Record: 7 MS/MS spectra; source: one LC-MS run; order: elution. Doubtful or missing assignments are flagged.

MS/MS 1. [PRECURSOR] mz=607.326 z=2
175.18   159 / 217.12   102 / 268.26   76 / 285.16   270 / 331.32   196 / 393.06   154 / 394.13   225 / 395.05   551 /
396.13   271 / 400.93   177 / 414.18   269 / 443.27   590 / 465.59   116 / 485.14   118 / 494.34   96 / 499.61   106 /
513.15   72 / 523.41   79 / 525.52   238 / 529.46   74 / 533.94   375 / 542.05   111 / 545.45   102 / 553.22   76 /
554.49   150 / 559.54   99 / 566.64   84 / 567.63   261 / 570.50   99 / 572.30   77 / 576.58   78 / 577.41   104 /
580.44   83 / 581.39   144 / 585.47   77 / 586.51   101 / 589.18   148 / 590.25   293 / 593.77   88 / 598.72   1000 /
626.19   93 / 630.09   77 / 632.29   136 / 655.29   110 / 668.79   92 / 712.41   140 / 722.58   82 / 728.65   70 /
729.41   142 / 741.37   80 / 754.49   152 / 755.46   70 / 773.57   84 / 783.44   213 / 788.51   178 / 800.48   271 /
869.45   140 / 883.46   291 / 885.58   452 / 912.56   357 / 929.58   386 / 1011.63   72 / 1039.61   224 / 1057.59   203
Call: FHEAGLVERR
How sure: 99%
Explained intensity: 46%
Matched peaks:
| m/z | ion |
|---|---|
| 598.72 | p-H2O++ |
| 443.27 | y3-NH3 |
| 929.58 | y8 |
| 533.94 | y9++ |
| 912.56 | y8-NH3 |
| 883.46 | b8 |
| 800.48 | y7 |
| 285.16 | b2 |
| 414.18 | b3 |
| 1039.61 | b9 |
| 331.32 | y2 |
| 400.93 | y7++ |
| 175.18 | y1 |
| 754.49 | b7 |
| 729.41 | y6 |
| 485.14 | b4 |
| 465.59 | y8++ |
| 655.29 | b6 |
| 1011.63 | a9 |
| 755.46 | b7 iso1 |

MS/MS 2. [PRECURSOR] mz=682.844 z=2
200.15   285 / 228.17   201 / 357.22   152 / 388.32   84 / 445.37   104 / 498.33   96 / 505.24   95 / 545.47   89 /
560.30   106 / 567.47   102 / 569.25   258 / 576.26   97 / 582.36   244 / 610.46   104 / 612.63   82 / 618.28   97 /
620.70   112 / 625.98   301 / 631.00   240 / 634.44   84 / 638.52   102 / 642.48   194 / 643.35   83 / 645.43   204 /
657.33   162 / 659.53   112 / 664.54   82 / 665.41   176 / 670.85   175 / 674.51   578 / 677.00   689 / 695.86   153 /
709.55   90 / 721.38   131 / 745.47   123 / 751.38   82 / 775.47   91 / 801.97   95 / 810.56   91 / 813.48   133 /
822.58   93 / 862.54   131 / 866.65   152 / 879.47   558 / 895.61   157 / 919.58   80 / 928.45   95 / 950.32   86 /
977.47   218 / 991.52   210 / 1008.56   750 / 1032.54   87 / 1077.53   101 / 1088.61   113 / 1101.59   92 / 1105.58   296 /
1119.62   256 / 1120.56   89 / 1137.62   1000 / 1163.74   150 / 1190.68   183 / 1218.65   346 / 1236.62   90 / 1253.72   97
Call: ELNETFKEAQR
How sure: 80%
Matched peaks:
| m/z | ion |
|---|---|
| 1008.56 | y8 |
| 879.47 | y7 |
| 1218.65 | y10-NH3 |
| 1105.58 | y9-NH3 |
| 569.25 | b5-H2O |
| 991.52 | b8 |
| 1190.68 | b10 |
| 357.22 | b3 |
| 862.54 | b7 |

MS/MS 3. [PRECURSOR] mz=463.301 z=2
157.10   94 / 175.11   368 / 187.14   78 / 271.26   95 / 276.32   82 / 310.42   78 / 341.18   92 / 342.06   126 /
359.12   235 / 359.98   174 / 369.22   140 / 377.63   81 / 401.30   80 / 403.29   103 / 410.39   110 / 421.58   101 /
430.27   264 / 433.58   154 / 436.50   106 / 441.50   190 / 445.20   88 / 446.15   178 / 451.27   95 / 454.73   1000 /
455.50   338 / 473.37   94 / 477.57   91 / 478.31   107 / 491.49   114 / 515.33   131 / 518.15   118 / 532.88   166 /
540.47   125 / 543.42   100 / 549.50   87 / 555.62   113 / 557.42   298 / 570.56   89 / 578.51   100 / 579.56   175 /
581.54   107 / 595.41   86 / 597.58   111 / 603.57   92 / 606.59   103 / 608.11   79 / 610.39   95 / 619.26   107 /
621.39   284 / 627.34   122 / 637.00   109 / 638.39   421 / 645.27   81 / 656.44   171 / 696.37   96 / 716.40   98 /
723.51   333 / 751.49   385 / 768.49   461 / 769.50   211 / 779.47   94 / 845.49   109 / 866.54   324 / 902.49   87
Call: RLVPTAIR
How sure: 95%
Explained intensity: 35%
Matched peaks:
| m/z | ion |
|---|---|
| 454.73 | p-H2O++ |
| 638.39 | b6 |
| 751.49 | b7 |
| 175.11 | y1 |
| 557.42 | y5 |
| 621.39 | b6-NH3 |
| 359.12 | y3 |
| 769.50 | y7 |
| 656.44 | y6 |
| 369.22 | b3 |
| 157.10 | y1-H2O |
| 341.18 | y3-H2O or a3 |

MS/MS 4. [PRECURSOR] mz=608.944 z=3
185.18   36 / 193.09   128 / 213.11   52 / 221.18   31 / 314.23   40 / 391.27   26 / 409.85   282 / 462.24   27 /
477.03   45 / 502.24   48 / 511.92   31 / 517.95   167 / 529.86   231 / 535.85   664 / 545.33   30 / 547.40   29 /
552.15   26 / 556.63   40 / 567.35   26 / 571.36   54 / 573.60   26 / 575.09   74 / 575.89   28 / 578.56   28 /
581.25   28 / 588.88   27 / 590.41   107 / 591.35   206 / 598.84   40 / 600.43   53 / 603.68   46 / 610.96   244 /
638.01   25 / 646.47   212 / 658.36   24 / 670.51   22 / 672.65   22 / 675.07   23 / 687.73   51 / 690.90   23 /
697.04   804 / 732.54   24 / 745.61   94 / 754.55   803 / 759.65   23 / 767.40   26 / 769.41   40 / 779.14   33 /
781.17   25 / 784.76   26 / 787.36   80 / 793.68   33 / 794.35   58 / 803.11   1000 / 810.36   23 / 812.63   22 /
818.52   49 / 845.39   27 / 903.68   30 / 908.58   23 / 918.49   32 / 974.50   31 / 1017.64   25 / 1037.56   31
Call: GYPDTAADTDMRENLR
How sure: 99%
Explained intensity: 69%
Matched peaks:
| m/z | ion |
|---|---|
| 803.11 | y14++ |
| 697.04 | y12++ |
| 754.55 | y13++ |
| 535.85 | y14+++ |
| 409.85 | y6++ |
| 610.96 | y10++ |
| 646.47 | y11++ |
| 517.95 | y8++ |
| 193.09 | a2 |
| 590.41 | y15+++ |
| 745.61 | y13-H2O++ |
| 818.52 | y6 |
| 769.41 | b14++ |
| 221.18 | b2 |

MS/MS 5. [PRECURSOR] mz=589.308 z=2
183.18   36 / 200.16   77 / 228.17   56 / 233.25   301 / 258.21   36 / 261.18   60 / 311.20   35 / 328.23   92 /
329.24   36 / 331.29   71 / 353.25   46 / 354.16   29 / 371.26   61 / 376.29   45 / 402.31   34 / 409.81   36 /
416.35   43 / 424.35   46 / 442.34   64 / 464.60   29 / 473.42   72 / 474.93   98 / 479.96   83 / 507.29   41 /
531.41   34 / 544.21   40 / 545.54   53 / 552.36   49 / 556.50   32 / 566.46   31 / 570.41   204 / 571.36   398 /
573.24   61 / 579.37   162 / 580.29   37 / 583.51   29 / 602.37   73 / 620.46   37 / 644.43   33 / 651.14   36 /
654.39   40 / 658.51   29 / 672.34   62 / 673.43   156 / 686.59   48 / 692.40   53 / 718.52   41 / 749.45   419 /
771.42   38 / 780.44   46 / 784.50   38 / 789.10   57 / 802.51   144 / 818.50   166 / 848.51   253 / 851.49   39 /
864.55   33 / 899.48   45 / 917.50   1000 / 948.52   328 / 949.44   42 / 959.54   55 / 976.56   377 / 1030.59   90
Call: FIDEAEAGVVK
How sure: 99%
Explained intensity: 34%
Matched peaks:
| m/z | ion |
|---|---|
| 917.50 | y9 |
| 233.25 | a2 |
| 673.43 | y7 |
| 802.51 | y8 |
| 328.23 | y3-NH3 or y7-H2O++ |
| 1030.59 | y10 |
| 602.37 | y6 |
| 473.42 | y5 |
| 261.18 | b2 |
| 228.17 | y2-H2O |
| 376.29 | b3 |
| 899.48 | y9-H2O |
| 784.50 | y8-H2O |
| 402.31 | y4 |

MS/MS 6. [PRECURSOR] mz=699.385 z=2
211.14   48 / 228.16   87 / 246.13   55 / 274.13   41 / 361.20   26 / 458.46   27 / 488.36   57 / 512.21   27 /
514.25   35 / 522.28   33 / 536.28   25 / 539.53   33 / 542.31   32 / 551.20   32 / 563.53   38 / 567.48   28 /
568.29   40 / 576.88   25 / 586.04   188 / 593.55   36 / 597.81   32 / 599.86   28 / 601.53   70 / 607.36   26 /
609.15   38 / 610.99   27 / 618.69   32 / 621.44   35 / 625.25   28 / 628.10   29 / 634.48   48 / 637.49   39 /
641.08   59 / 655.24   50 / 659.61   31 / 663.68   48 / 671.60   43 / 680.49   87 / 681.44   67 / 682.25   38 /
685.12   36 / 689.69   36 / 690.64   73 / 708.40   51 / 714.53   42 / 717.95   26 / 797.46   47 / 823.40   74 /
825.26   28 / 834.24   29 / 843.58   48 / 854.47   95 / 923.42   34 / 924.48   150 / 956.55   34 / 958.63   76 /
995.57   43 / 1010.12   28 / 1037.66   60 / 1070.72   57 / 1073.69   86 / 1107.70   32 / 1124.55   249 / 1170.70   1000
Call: VQPDDELLLSLR
How sure: 98%
Explained intensity: 43%
Matched peaks:
| m/z | ion |
|---|---|
| 1170.70 | y10 |
| 586.04 | y10++ |
| 228.16 | b2 |
| 1073.69 | y9 |
| 958.63 | y8 |
| 601.53 | y5 |
| 488.36 | y4 |
| 843.58 | y7 |
| 211.14 | b2-NH3 |
| 797.46 | b7 |
| 995.57 | a9 |
| 714.53 | y6 |

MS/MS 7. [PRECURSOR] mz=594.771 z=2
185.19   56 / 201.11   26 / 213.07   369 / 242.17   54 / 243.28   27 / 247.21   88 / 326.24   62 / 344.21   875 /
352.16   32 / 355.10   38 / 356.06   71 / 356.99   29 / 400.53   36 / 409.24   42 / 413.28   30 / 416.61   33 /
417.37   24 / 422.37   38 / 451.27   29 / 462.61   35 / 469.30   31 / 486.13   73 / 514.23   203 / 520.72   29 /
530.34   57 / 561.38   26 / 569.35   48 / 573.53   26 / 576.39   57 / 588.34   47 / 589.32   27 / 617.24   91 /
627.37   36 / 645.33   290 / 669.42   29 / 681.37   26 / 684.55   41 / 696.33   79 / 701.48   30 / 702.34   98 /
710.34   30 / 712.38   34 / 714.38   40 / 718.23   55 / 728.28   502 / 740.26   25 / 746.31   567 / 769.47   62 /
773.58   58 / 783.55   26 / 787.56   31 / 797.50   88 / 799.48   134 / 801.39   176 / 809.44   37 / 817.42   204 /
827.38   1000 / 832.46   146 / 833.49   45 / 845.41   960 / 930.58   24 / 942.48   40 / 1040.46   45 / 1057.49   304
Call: DGGFHMTVPDL
How sure: 95%
Explained intensity: 66%
Matched peaks:
| m/z | ion |
|---|---|
| 827.38 | b8-H2O |
| 845.41 | b8 |
| 344.21 | y3 |
| 746.31 | b7 |
| 728.28 | b7-H2O |
| 1057.49 | b10 |
| 645.33 | b6 |
| 817.42 | a8 |
| 514.23 | b5 |
| 617.24 | a6 |
| 247.21 | y2 |
| 326.24 | y3-H2O |
| 942.48 | b9 |
| 627.37 | b6-H2O |

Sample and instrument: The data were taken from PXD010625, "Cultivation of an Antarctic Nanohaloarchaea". Proteins were cut into peptides with trypsin. Spectrometer: Orbitrap Fusion Lumos. Expect fragment mass errors of up to 0.5 m/z.